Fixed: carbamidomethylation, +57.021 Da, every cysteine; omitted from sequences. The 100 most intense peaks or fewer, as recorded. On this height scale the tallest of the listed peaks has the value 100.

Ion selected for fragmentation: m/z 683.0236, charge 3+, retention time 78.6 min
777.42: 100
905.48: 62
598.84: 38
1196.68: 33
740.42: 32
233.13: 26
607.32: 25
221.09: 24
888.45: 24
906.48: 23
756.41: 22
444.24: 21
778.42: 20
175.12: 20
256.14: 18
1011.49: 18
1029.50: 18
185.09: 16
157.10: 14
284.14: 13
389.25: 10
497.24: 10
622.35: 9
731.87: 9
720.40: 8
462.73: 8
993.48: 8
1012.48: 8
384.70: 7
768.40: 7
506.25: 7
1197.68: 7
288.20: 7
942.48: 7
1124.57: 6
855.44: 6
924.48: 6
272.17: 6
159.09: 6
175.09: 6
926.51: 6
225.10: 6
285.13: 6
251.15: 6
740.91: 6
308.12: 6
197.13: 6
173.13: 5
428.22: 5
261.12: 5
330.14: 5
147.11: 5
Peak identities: {"175.12": "y1 +R", "288.20": "y2 +I", "389.25": "y3 +T", "607.32": "y4 +W[+31.9898]", "720.40": "y5 +L", "777.42": "y6 +G", "905.48": "y7 +Q", "185.09": "b2 +SP", "768.40": "b7", "384.70": "b7++", "855.44": "b8 +S", "428.22": "b8++", "942.48": "b9 +S", "1029.50": "b10 +S", "888.45": "y7-NH3", "444.24": "y7-H2O++", "756.41": "y13-H2O++", "462.73": "b9-H2O++", "1011.49": "b10-H2O", "506.25": "b10-H2O++", "1124.57": "b11-H2O", "157.10": "a2", "197.13": "PV internal", "225.10": "SH internal", "251.15": "HL internal", "159.09": "imm. W", "778.42": "y6 iso1", "906.48": "y7 iso1"}
Putative IDs:
- SPVFSHLSSSLQGLW[+31.9898]TIR [90%]
Modifications: dioxidation on W15
Elemental formula: C92H143N25O28
Matched intensity: 62%
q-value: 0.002
From protein: ATP-binding cassette sub-family C member 4 (Abcc4, E9Q236)
Organism: Mus musculus
Observed mass: 2046.049 Da
Order not shown by the fragments: S1-P2, V3-L7

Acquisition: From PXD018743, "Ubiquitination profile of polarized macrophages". Sample: Mus musculus. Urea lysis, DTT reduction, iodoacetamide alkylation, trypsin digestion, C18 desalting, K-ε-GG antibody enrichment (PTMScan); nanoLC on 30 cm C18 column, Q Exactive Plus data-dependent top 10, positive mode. The sample: material: macrophages; treatment: vehicle (PBS); extract: K-ε-GG ubiquitin remnant peptide enrichment. Cleaved with trypsin. Fragmentation was done with HCD.